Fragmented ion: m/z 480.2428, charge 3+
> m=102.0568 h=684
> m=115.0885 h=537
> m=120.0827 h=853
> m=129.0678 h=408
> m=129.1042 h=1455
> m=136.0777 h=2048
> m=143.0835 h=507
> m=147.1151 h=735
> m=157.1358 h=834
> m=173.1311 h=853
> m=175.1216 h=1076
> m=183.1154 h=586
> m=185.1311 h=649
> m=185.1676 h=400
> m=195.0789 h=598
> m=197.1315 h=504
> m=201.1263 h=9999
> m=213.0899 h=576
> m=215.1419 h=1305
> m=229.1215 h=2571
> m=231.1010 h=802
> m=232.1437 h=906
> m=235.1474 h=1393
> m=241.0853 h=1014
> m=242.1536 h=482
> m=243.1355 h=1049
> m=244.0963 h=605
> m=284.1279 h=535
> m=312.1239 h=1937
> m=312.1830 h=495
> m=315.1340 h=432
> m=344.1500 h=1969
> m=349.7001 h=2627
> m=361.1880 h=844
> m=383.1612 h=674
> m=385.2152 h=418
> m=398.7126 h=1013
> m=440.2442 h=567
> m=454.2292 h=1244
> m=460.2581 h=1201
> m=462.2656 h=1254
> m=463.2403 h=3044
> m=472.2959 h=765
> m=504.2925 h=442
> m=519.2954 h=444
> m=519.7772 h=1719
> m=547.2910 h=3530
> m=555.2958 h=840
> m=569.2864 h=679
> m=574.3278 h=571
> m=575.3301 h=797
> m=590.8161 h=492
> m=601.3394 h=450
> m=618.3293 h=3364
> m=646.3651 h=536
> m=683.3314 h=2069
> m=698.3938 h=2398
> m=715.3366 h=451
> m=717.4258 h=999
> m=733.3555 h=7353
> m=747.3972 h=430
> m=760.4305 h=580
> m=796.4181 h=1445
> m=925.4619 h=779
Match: EEAALEINEQHR [firm, 99%]
Chemical formula: C59H95N19O23
Error: +15.1 ppm
Matched intensity: 22%
From protein: Glycerol-3-phosphate dehydrogenase [NAD(P)+] (gpsA, A0A291C1L3)
Position in protein: 36-47
Precursor neutral mass: 1437.707 Da
Order taken from the database: none
Fragment annotation:
> m=102.0568 h=684 (a1)
> m=115.0885 h=537 (none)
> m=120.0827 h=853 (none)
> m=129.0678 h=408 (none)
> m=129.1042 h=1455 (none)
> m=136.0777 h=2048 (none)
> m=143.0835 h=507 (none)
> m=147.1151 h=735 (none)
> m=157.1358 h=834 (none)
> m=173.1311 h=853 (none)
> m=175.1216 h=1076 (y1)
> m=183.1154 h=586 (none)
> m=185.1311 h=649 (none)
> m=185.1676 h=400 (none)
> m=195.0789 h=598 (none)
> m=197.1315 h=504 (none)
> m=201.1263 h=9999 (none)
> m=213.0899 h=576 (none)
> m=215.1419 h=1305 (none)
> m=229.1215 h=2571 (none)
> m=231.1010 h=802 (a2)
> m=232.1437 h=906 (none)
> m=235.1474 h=1393 (none)
> m=241.0853 h=1014 (b2-H2O)
> m=242.1536 h=482 (none)
> m=243.1355 h=1049 (none)
> m=244.0963 h=605 (none)
> m=284.1279 h=535 (none)
> m=312.1239 h=1937 (b3-H2O)
> m=312.1830 h=495 (y2)
> m=315.1340 h=432 (none)
> m=344.1500 h=1969 (none)
> m=349.7001 h=2627 (none)
> m=361.1880 h=844 (none)
> m=383.1612 h=674 (b4-H2O)
> m=385.2152 h=418 (internal EAAL)
> m=398.7126 h=1013 (y6++)
> m=440.2442 h=567 (y3)
> m=454.2292 h=1244 (y7-H2O++)
> m=460.2581 h=1201 (none)
> m=462.2656 h=1254 (none)
> m=463.2403 h=3044 (none)
> m=472.2959 h=765 (none)
> m=504.2925 h=442 (none)
> m=519.2954 h=444 (none)
> m=519.7772 h=1719 (y8++)
> m=547.2910 h=3530 (none)
> m=555.2958 h=840 (y9++)
> m=569.2864 h=679 (y4)
> m=574.3278 h=571 (none)
> m=575.3301 h=797 (none)
> m=590.8161 h=492 (y10++)
> m=601.3394 h=450 (none)
> m=618.3293 h=3364 (none)
> m=646.3651 h=536 (none)
> m=683.3314 h=2069 (y5)
> m=698.3938 h=2398 (none)
> m=715.3366 h=451 (none)
> m=717.4258 h=999 (none)
> m=733.3555 h=7353 (none)
> m=747.3972 h=430 (none)
> m=760.4305 h=580 (none)
> m=796.4181 h=1445 (y6)
> m=925.4619 h=779 (y7)
Another precursor seems to contribute: DLDASVEGR [z=2] - b2 229.1215, y2 232.1437, b3 344.1500, y3 361.1880, y4 460.2581, y5 547.2910, y6 618.3293, y7 733.3555

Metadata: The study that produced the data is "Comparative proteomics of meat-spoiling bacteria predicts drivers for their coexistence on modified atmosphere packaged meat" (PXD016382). Recorded for this sample: material: bacterial cells; medium: meat simulation medium; time: exponential growth phase. The digesting enzyme was trypsin. Fragment spectra were generated by HCD and measured on Q Exactive HF-X.